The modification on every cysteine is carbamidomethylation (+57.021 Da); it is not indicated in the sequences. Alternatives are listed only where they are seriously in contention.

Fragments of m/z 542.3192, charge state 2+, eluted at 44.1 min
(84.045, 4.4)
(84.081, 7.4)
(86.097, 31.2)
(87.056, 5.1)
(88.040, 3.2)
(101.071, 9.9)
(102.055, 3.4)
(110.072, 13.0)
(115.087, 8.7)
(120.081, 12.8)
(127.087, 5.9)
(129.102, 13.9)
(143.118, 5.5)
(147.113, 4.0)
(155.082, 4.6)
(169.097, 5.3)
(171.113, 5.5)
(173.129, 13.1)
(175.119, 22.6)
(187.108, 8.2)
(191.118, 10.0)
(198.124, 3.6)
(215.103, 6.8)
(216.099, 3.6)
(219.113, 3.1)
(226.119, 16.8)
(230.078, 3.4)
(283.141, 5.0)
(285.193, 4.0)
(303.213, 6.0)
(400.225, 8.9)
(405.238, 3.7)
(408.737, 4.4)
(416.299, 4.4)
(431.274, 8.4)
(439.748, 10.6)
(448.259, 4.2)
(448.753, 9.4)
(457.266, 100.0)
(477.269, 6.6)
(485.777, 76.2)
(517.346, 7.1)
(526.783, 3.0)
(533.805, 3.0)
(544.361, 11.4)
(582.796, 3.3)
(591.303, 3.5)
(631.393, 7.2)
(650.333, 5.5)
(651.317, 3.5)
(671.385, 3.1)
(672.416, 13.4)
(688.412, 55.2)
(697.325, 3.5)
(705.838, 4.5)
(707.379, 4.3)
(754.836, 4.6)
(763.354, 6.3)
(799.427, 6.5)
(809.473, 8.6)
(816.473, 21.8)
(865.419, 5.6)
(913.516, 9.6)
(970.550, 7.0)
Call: LGPQGNTIKR 99%
Modifications: none
Monoisotopic mass: 1082.6196 Da
Intensity explained: 69%
Bonds covered: 9 of 9
Stretches of unproven order: none
Peak labels: 84.05 -> Imm-Q-NH3, 84.08 -> Imm-K-NH3, 86.10 -> Imm-L/I, 87.06 -> Imm-N, 101.07 -> Imm-Q, 127.09 -> int. GP-CO, 143.12 -> a2, 155.08 -> int. GP, 171.11 -> b2, 175.12 -> y1, 198.12 -> int. PQ-CO, 216.10 -> int. NT, 226.12 -> int. PQ, 283.14 -> int. GPQ, 303.21 -> y2, 400.23 -> y7-NH3++, 408.74 -> y7++, 416.30 -> y3, 448.26 -> y8-H2O++, 448.75 -> y8-NH3++, 457.27 -> y8++, 477.27 -> y9-NH3++, 485.78 -> y9++, 517.35 -> y4, 533.81 -> precursor-NH3++, 631.39 -> y5, 650.33 -> b7-H2O, 651.32 -> b7-NH3, 671.39 -> y6-NH3, 688.41 -> y6, 816.47 -> y7, 913.52 -> y8, 970.55 -> y9

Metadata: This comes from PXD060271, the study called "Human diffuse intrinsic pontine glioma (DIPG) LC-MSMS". Sample organism: Homo sapiens. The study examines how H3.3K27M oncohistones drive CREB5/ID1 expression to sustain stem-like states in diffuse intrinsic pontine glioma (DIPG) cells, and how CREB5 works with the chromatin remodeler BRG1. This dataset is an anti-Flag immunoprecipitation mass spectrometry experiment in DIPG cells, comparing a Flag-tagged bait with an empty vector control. Experimental condition: material: cells; extract: anti-Flag immunoprecipitation. Proteolytic enzyme: trypsin. Fragmentation: HCD; instrument: Q Exactive HF.